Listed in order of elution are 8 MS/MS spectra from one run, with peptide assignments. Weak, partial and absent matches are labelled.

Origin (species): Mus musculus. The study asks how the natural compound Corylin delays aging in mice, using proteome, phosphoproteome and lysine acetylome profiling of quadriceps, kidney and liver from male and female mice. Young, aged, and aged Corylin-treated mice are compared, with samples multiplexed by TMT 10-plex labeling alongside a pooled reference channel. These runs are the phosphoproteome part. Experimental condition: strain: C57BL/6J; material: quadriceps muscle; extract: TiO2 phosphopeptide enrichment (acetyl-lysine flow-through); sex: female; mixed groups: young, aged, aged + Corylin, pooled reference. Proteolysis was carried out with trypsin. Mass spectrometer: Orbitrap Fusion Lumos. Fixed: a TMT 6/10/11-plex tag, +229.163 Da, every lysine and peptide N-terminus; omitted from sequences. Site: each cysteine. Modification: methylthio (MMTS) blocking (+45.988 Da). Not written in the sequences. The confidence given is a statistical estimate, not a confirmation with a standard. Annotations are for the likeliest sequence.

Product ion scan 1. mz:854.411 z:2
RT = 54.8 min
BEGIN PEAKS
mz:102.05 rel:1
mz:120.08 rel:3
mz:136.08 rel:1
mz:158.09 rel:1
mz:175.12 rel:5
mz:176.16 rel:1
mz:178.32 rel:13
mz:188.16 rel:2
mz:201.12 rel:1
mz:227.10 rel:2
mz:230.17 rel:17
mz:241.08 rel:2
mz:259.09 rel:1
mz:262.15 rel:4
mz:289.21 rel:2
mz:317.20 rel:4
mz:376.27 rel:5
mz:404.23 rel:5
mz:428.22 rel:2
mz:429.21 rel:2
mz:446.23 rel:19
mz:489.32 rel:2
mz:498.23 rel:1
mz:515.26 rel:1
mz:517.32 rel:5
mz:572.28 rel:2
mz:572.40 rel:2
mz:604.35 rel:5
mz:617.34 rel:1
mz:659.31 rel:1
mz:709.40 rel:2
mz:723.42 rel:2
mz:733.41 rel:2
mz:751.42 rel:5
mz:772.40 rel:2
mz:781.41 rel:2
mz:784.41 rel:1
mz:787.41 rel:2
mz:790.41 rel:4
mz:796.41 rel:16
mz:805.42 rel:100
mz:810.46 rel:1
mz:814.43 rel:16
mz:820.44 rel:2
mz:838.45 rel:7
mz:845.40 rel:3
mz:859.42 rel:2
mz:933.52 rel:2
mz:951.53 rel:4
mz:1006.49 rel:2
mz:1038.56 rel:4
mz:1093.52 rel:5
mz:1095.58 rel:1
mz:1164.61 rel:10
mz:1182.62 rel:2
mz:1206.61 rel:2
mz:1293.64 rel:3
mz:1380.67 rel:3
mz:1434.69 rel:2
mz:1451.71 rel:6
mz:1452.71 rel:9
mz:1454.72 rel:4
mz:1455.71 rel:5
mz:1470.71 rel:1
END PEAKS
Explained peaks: y1 = 175.12 | y2 = 262.15 | y4 = 446.23 | b1 = 317.20 | b2 = 404.23 | b3 = 517.32 | b4 = 604.35 | b5 = 751.42 | b6 = 838.45 | b7 = 951.53 | b8 = 1038.56 | b9 = 1095.58 | y1-NH3 = 158.09 | y4-H2O = 428.22 | y4-NH3 = 429.21 | y5-H3PO4 = 515.26 | y6-H3PO4 = 572.28 | y7-H3PO4 = 659.31 | y8-H3PO4 = 772.40 | y9-H3PO4 = 859.42 | y10-H3PO4 = 1006.49 | y11-H3PO4 = 1093.52 | y12-H3PO4 = 1206.61 | y13-H3PO4 = 1293.64 | b5-H2O = 733.41 | b6-H2O = 820.44 | b7-H2O = 933.52 | b10-H3PO4 = 1164.61 | a1 = 289.21 | a3 = 489.32 | a5 = 723.42 | a6 = 810.46 | p-H3PO4^2 = 805.42 | p-H2O^2 = 845.40 | int. SL = 201.12 | imm. F = 120.08 | whole tag = 230.17
Hits:
#1 SSLSFSLSGS[Phospho]PSSR [confident, 98%]
Elemental formula: C66[13C]4H116N18[15N]O28P
Monoisotopic mass: 1706.8079 Da
From protein: Unconventional myosin-XVIIIa (Myo18a, A0A4Y5WWJ7)

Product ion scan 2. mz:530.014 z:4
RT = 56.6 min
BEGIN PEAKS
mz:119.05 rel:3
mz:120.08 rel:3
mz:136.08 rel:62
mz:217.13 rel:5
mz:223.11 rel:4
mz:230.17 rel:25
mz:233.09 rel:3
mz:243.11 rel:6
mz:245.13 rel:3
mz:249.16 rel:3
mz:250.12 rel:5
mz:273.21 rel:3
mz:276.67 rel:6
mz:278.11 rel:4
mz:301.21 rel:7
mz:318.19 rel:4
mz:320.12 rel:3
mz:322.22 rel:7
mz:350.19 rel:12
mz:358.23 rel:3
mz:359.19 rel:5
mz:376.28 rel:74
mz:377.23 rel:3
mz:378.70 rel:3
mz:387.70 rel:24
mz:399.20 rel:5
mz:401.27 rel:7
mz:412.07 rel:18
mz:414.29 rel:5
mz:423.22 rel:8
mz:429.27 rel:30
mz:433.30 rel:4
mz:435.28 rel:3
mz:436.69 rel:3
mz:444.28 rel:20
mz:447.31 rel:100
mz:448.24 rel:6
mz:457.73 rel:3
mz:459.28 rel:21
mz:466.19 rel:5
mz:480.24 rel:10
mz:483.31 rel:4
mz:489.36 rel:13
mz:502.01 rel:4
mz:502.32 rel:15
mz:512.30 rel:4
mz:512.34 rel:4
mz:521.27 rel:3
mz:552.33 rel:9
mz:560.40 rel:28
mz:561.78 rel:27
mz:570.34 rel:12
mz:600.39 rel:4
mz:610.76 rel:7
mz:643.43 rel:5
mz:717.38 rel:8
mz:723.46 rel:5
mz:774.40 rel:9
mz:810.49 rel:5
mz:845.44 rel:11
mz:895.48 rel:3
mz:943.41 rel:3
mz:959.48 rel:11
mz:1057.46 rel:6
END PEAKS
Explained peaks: y1 = 376.28 | y2 = 447.31 | y3 = 560.40 | y4 = 723.46 | y5 = 810.49 | b1 = 301.21 | b2 = 414.29 | b7 = 943.41 | b8 = 1057.46 | b3-H3PO4 = 483.31 | b4-H3PO4 = 570.34 | b5-H3PO4 = 717.38 | b6-H3PO4 = 774.40 | b7-H3PO4 = 845.44 | b8-H3PO4 = 959.48 | a1 = 273.21 | int. GAN = 243.11 | int. NY-CO = 250.12 | int. NY = 278.11 | imm. Y = 136.08 | whole tag = 230.17
Hits:
#1 ALS[Phospho]SM[Oxidation]GANYSSYLAK [likely, 75%]
#2 ALSS[Phospho]M[Oxidation]GANYSSYLAK [unlikely, 25%]
The peaks do not settle the modification site.
From protein: Troponin T, fast skeletal muscle (Tnnt3, Q9QZ47)

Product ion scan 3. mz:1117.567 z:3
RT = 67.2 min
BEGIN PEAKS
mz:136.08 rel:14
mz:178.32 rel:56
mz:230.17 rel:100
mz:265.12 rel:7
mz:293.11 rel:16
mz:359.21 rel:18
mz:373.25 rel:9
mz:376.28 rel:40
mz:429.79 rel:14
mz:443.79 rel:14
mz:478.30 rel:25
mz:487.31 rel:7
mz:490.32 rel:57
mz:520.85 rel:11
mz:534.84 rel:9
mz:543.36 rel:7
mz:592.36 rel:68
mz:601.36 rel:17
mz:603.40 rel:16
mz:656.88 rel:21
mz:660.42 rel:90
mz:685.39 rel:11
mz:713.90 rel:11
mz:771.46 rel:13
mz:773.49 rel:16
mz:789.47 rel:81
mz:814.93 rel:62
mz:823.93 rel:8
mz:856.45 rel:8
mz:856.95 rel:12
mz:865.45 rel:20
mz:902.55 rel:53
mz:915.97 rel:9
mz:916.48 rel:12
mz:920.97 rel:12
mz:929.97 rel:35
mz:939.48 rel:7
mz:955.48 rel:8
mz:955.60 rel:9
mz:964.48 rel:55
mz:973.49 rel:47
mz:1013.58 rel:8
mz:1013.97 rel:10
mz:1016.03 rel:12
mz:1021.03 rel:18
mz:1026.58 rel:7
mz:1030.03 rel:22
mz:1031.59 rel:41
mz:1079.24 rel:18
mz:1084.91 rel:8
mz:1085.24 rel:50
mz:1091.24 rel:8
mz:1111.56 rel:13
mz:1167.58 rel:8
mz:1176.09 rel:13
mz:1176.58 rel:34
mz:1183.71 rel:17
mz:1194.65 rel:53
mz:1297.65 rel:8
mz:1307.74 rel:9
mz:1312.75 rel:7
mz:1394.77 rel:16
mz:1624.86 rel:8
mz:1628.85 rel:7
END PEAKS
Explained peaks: y1 = 376.28 | y2 = 490.32 | y3 = 603.40 | y4 = 660.42 | y5 = 789.47 | y6 = 902.55 | y7 = 1031.59 | y8 = 1194.65 | y9 = 1307.74 | y10 = 1394.77 | y12 = 1624.86 | b1 = 359.21 | b3 = 773.49 | b4^2 = 443.79 | y5-H2O = 771.46 | y7-H2O = 1013.58 | b5-H3PO4 = 955.60 | b5-H3PO4^2 = 478.30 | b6-H3PO4^2 = 534.84 | b7-H3PO4 = 1183.71 | b7-H3PO4^2 = 592.36 | b8-H3PO4 = 1312.75 | b8-H3PO4^2 = 656.88 | b9-H3PO4^2 = 685.39 | b10-H3PO4^2 = 713.90 | b12-H3PO4 = 1628.85 | b12-H3PO4^2 = 814.93 | b13-H3PO4^2 = 865.45 | b14-H3PO4^2 = 929.97 | b15-H3PO4^2 = 973.49 | b15-NH3^2 = 1013.97 | b16-H3PO4^2 = 1030.03 | b18-H3PO4^2 = 1176.09 | p-H3PO4^3 = 1084.91 | p-H2O^3 = 1111.56 | int. YE-CO = 265.12 | int. YE = 293.11 | imm. Y = 136.08 | whole tag = 230.17 | b18-H3PO4^2 M+1 = 1176.58
Hits:
#1 EGKLS[Phospho]LDEGGSDTESLYEIEGLNK [confident, 99%]
Elemental formula: C133[13C]12H236N30[15N]3O54P
Monoisotopic mass: 3349.6787 Da
From protein: Voltage-dependent L-type calcium channel subunit alpha-1S (Cacna1s, Q02789)

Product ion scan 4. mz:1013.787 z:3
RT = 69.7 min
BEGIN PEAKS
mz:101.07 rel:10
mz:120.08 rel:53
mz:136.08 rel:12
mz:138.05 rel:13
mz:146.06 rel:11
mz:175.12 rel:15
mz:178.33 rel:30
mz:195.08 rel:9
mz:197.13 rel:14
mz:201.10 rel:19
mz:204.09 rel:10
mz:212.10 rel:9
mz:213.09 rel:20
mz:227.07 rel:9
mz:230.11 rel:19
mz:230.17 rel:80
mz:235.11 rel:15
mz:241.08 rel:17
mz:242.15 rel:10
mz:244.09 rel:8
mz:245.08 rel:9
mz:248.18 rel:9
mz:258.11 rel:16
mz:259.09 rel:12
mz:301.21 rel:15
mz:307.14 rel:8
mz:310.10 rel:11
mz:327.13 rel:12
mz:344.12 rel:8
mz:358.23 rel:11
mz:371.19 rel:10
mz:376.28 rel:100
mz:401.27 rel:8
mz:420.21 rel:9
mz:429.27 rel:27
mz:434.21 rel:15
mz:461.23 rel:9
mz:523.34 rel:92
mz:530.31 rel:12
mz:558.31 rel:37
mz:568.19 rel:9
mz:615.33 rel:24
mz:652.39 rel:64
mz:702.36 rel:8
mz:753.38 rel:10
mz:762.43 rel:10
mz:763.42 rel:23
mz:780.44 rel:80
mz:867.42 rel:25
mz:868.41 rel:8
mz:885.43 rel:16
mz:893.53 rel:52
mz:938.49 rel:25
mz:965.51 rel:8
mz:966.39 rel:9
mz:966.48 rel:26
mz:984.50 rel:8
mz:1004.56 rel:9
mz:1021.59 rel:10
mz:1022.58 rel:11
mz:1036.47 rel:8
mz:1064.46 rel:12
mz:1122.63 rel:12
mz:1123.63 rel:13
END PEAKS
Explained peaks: y1 = 376.28 | y2 = 523.34 | y3 = 652.39 | y4 = 780.44 | y5 = 893.53 | y6 = 1021.59 | y7 = 1122.63 | b1 = 301.21 | b2 = 358.23 | b3 = 429.27 | b4 = 558.31 | b5 = 615.33 | b6 = 702.36 | y4-H2O = 762.43 | y4-NH3 = 763.42 | y6-NH3 = 1004.56 | b8-H3PO4 = 885.43 | b9-H3PO4 = 984.50 | b9-H2O = 1064.46 | a3 = 401.27 | a4 = 530.31 | int. QT-H2O = 212.10 | int. QT = 230.11 | int. QI = 242.15 | int. DQ = 244.09 | int. QE = 258.11 | int. IQE = 371.19 | imm. Q = 101.07 | imm. F = 120.08 | whole tag = 230.17 | y6 M+1 = 1022.58 | y7 M+1 = 1123.63
Hits:
#1 AGAEGSS[Phospho]NVFS[Phospho]MFDQTQIQEFK [probable, 95%]
Elemental formula: C121[13C]8H199N29[15N]2O47P2S
Monoisotopic mass: 3038.3540 Da
From protein: Myosin regulatory light chain 11 (Myl11, P97457)

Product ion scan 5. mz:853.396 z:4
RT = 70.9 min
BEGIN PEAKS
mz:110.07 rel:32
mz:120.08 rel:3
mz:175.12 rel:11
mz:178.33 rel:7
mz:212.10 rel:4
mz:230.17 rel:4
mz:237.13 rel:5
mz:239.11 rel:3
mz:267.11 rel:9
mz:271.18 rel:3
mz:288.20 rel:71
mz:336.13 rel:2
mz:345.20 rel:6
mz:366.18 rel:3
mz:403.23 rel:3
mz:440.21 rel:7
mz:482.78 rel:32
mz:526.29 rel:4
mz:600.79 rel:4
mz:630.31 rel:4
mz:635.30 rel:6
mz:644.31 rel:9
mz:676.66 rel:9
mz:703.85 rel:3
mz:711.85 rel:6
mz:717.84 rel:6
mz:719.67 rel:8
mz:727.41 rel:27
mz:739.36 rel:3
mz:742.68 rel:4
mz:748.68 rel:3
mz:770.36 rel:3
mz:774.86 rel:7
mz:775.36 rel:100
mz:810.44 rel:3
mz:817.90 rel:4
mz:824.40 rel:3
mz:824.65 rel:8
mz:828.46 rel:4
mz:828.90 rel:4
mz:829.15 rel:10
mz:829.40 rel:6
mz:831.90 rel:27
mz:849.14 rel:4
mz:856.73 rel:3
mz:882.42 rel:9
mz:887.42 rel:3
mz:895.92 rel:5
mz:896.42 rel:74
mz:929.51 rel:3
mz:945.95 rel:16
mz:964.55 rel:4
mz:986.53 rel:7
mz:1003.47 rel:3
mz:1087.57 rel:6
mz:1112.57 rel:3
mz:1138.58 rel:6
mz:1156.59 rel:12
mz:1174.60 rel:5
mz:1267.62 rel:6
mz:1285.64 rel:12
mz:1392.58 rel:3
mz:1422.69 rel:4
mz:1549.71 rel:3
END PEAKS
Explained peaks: y1 = 175.12 | y2 = 288.20 | y3 = 403.23 | y6 = 727.41 | y7 = 828.46 | y8 = 929.51 | y9 = 986.53 | y10 = 1087.57 | b1 = 345.20 | b4 = 964.55 | b4^2 = 482.78 | b5^2 = 526.29 | b6^2 = 600.79 | b7^2 = 644.31 | b8^2 = 717.84 | b9 = 1549.71 | b9^2 = 775.36 | b10^2 = 831.90 | b11^2 = 896.42 | b12^2 = 945.95 | b13^3 = 676.66 | b14^3 = 719.67 | y2-NH3 = 271.18 | y7-H2O = 810.44 | y11-H3PO4 = 1156.59 | y12-H3PO4 = 1285.64 | y13-H3PO4 = 1422.69 | y13-H3PO4^2 = 711.85 | b7-H2O^2 = 635.30 | b11-H2O^2 = 887.42 | p-H3PO4^4 = 828.90 | p-NH3^4 = 849.14 | int. PN = 212.10 | int. VH = 237.13 | int. HE-CO = 239.11 | int. HE = 267.11 | int. EVH = 366.18 | int. PNID = 440.21 | imm. H = 110.07 | imm. F = 120.08 | whole tag = 230.17 | p-H3PO4^4 M+1 = 829.15 | p-H3PO4^4 M+2 = 829.40
Hits:
#1 DKFDSCSFDLEVHES[Phospho]TGTTPNIDIR [probable, 95%]
Elemental formula: C137[13C]8H227N34[15N]2O52PS2
Monoisotopic mass: 3409.5613 Da
From protein: Myosin-binding protein C, slow-type (Mybpc1, A0A571BEN1)

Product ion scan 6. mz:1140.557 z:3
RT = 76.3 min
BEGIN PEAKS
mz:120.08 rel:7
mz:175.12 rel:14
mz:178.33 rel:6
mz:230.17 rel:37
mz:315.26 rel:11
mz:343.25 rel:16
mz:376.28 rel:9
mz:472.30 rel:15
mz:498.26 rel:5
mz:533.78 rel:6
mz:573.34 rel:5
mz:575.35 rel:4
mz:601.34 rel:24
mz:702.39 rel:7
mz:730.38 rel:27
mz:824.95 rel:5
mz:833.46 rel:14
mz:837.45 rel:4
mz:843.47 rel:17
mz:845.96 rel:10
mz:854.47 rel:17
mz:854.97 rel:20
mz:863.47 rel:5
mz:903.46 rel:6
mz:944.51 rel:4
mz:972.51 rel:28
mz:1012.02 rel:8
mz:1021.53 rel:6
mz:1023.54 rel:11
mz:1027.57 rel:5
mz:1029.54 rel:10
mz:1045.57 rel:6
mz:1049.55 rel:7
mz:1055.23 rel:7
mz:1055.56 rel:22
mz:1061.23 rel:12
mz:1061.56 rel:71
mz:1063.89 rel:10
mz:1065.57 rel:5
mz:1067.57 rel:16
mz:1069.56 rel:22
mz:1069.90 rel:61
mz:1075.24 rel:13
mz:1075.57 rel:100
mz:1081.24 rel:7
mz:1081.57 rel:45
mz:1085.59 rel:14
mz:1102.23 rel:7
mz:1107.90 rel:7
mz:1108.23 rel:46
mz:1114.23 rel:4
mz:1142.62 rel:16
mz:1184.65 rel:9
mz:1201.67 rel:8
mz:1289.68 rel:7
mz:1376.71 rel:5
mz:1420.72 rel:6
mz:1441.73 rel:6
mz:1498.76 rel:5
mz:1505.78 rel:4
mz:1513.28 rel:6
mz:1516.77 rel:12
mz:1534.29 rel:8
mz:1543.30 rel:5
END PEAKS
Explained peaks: y1 = 175.12 | y5 = 575.35 | y10 = 1201.67 | y15^2 = 903.46 | b1 = 343.25 | b2 = 472.30 | b3 = 601.34 | b4 = 730.38 | b5 = 843.47 | b6 = 972.51 | b7 = 1085.59 | b8 = 1142.62 | b9 = 1289.68 | b10 = 1376.71 | y7-H2O = 833.46 | y10-NH3 = 1184.65 | y15-H3PO4^2 = 854.47 | b12-H3PO4 = 1516.77 | a1 = 315.26 | a3 = 573.34 | a4 = 702.39 | a6 = 944.51 | p-H3PO4^3 = 1107.90 | imm. F = 120.08 | whole tag = 230.17 | y15-H3PO4^2 M+1 = 854.97
Hits:
#1 LEEELELGFSAS[Phospho]PPSRS[Phospho]PPRFELSSLR [probable, 85%]
#2 LEEELELGFSAS[Phospho]PPS[Phospho]RSPPRFELSSLR [unlikely, 10%]
The peaks do not settle the modification site.
Elemental formula: C142[13C]4H234N37[15N]O52P2
Monoisotopic mass: 3418.6414 Da
From protein: Titin (Ttn, A2ASS6)

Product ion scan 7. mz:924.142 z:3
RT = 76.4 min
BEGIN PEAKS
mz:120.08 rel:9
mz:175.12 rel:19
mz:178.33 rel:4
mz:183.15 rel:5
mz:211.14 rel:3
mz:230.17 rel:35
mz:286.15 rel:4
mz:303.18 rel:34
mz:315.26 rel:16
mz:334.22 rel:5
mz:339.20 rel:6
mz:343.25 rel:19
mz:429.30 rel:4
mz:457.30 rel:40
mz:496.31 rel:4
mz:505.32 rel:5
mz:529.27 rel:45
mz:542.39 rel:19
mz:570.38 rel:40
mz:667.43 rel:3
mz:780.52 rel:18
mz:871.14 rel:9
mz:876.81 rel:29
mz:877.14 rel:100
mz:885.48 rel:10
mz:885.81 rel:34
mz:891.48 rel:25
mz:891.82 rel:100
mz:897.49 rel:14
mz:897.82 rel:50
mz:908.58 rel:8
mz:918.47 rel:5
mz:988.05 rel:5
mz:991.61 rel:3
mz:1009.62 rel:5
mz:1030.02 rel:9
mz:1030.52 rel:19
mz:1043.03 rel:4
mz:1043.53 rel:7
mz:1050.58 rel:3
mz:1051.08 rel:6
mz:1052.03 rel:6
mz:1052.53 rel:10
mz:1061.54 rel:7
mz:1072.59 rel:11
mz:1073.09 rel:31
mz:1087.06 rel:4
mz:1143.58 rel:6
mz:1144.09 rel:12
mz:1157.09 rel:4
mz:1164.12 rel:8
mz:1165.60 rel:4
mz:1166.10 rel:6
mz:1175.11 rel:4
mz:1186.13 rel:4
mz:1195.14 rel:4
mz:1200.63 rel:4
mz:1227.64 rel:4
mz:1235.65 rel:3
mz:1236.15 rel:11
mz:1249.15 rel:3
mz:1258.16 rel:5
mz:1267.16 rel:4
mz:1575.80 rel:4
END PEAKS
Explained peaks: y1 = 175.12 | y2 = 303.18 | y4 = 529.27 | b1 = 343.25 | b2 = 457.30 | b3 = 570.38 | b4 = 667.43 | b5 = 780.52 | b6 = 908.58 | b7 = 1009.62 | y2-NH3 = 286.15 | y18-H3PO4^2 = 1052.03 | y20-H3PO4^2 = 1165.60 | b7-H2O = 991.61 | b17-H3PO4^2 = 1072.59 | a1 = 315.26 | a2 = 429.30 | a3 = 542.39 | p-H3PO4^3 = 891.48 | p-NH3^3 = 918.47 | int. PIQ = 339.20 | imm. F = 120.08 | whole tag = 230.17 | y18-H3PO4^2 M+1 = 1052.53 | y20-H3PO4^2 M+1 = 1166.10
Hits:
#1 INLPIQTFSALNFRETS[Phospho]PEQR [probable, 90%]
Elemental formula: C117[13C]4H194N32[15N]O39P
Monoisotopic mass: 2769.4054 Da
From protein: Desmin (Des, P31001)

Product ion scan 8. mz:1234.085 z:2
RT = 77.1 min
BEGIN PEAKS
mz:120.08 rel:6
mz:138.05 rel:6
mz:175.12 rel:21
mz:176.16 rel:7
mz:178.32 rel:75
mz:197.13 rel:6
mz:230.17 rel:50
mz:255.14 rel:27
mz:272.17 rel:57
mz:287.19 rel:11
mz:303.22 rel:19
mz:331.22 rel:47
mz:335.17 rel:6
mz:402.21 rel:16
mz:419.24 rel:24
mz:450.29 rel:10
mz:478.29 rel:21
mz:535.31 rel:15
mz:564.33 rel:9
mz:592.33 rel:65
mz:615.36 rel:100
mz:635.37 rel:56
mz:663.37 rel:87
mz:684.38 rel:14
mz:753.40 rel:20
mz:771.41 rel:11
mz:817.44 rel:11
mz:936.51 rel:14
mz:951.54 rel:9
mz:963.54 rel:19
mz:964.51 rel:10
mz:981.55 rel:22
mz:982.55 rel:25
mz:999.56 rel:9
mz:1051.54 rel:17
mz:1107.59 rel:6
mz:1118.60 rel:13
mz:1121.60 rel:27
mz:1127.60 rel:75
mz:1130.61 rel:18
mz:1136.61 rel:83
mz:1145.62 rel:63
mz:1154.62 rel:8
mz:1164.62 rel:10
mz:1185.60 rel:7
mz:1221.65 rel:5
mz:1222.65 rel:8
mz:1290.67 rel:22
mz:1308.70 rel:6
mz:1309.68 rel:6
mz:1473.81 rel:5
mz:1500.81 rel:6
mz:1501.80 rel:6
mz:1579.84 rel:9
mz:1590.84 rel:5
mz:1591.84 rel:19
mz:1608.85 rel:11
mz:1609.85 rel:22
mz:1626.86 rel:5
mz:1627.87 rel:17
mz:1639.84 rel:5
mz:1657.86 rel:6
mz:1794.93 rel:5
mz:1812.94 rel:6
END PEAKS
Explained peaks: y1 = 175.12 | y2 = 272.17 | y3 = 419.24 | y5 = 615.36 | b1 = 331.22 | b2 = 478.29 | b3 = 535.31 | b4 = 592.33 | b5 = 663.37 | b7 = 817.44 | b8 = 964.51 | b9 = 1051.54 | b10 = 1164.62 | b11 = 1221.65 | y2-NH3 = 255.14 | y3-NH3 = 402.21 | y6-H3PO4 = 684.38 | y7-H3PO4 = 771.41 | y9-H3PO4 = 981.55 | b12-H3PO4 = 1290.67 | b14-H3PO4 = 1500.81 | a1 = 303.22 | a2 = 450.29 | a4 = 564.33 | a5 = 635.37 | a8 = 936.51 | int. PV = 197.13 | imm. F = 120.08 | whole tag = 230.17 | y9-H3PO4 M+1 = 982.55 | b14-H3PO4 M+1 = 1501.80
Hits:
#1 TFGGAPGFSLGS[Phospho]PLSS[Phospho]PVFPR [probable, 95%]
Elemental formula: C105[13C]4H166N25[15N]O35P2
Monoisotopic mass: 2466.1589 Da
From protein: Desmin (Des, P31001)